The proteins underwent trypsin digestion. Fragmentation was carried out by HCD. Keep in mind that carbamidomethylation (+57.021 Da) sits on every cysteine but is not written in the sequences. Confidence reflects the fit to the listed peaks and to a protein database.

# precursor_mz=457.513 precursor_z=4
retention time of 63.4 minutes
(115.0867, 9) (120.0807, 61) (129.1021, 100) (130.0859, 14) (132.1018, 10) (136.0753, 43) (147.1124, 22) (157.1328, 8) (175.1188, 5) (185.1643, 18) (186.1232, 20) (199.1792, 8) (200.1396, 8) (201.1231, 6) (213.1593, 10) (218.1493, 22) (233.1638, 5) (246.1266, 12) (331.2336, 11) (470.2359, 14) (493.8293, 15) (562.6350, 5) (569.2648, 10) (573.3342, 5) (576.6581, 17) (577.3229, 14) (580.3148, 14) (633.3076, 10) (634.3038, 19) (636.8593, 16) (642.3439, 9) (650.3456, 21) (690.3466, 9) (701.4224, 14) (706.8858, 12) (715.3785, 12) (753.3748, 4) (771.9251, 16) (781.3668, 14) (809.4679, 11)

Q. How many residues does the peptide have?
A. 16 amino acid residues.

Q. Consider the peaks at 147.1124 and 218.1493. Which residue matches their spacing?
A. Difference 71.0369, in line with alanine (A) (residue mass 71.0371).

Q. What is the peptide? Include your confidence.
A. VGKLFEDTKYTTLIAK
Certainty: 99%
Could also be: none found

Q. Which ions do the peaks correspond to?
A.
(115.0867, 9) [none] (120.0807, 61) [Imm-F] (129.1021, 100) [a2] (130.0859, 14) [y1-NH3] (132.1018, 10) [none] (136.0753, 43) [Imm-Y] (147.1124, 22) [y1] (157.1328, 8) [none] (175.1188, 5) [none] (185.1643, 18) [none] (186.1232, 20) [int(GK)] (199.1792, 8) [none] (200.1396, 8) [y2-H2O] (201.1231, 6) [y2-NH3] (213.1593, 10) [none] (218.1493, 22) [y2] (233.1638, 5) [none] (246.1266, 12) [none] (331.2336, 11) [y3] (470.2359, 14) [none] (493.8293, 15) [none] (562.6350, 5) [none] (569.2648, 10) [none] (573.3342, 5) [none] (576.6581, 17) [y15+++] (577.3229, 14) [y10++] (580.3148, 14) [none] (633.3076, 10) [none] (634.3038, 19) [none] (636.8593, 16) [none] (642.3439, 9) [none] (650.3456, 21) [none] (690.3466, 9) [none] (701.4224, 14) [none] (706.8858, 12) [none] (715.3785, 12) [y12++] (753.3748, 4) [none] (771.9251, 16) [y13++] (781.3668, 14) [none] (809.4679, 11) [y7]

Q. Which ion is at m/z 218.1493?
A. The m/z 218.1493 peak is y2, meaning the last 2 residues (AK), charge 1+.

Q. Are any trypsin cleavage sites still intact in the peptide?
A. Yes, 2: after K3 and K9.

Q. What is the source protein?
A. Testin (TES, Q9UGI8), residues 63 to 78.

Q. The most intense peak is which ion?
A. m/z: 129.1021 | Ion: a2 | Description: the first 2 residues (VG), charge 1+, minus CO